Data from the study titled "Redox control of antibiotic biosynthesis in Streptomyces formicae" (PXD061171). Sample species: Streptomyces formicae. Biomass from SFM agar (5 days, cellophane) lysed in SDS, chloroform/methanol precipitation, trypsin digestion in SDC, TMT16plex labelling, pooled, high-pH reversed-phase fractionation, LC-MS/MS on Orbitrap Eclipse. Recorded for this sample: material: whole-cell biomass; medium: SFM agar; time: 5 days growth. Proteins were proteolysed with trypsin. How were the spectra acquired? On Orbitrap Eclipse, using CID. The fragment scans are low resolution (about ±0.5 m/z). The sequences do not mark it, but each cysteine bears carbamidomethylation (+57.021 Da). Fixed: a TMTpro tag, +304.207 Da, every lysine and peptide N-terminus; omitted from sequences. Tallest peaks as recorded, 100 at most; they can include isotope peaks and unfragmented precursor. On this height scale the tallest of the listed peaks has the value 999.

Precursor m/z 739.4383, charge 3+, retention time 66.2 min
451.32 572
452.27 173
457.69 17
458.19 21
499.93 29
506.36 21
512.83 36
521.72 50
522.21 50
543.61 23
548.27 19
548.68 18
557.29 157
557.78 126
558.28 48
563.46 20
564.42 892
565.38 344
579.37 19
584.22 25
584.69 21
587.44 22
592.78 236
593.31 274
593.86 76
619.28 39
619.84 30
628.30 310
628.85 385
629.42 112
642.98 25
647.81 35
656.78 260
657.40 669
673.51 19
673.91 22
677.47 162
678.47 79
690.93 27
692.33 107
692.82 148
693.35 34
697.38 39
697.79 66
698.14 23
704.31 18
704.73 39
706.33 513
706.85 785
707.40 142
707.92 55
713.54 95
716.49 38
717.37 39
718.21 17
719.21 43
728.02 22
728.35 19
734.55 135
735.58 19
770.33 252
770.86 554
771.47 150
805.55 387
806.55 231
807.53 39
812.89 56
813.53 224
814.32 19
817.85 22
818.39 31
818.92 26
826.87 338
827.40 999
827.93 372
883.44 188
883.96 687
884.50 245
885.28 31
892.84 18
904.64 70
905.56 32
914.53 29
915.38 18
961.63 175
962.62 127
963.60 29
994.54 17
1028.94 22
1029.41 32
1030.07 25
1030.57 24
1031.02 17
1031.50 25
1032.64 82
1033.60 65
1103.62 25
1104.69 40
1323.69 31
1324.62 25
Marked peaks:
- 451.32: y_1+
- 564.42: y_2+
- 677.47: y_3+
- 734.55: y_4+
- 805.55: y_5+
- 904.64: y_6+
- 961.63: y_7+
- 1032.64: y_8+
- 1103.62: y_9+
- 506.36: b_2+
- 813.53: b_5+
- 914.53: b_6+
- 557.29: b_8++
- 593.31: b_9++
- 628.30: b_10++
- 656.78: b_11++
- 706.85: b_12++
- 770.33: b_14++
- 827.40: b_15++
- 883.96: b_16++
- 716.49: y_4-H2O+
- 452.27: y_1+ iso1
- 565.38: y_2+ iso1
- 678.47: y_3+ iso1
- 735.58: y_4+ iso1
- 806.55: y_5+ iso1
- 905.56: y_6+ iso1
- 915.38: b_6+ iso1
- 962.62: y_7+ iso1
- 1033.60: y_8+ iso1
Matches: {"SNIGHTQAAAGVAGIIK": "uncertain", "SNLGHTQAAAGVAGIIK": "uncertain"}
Precursor neutral mass: 2215.293 Da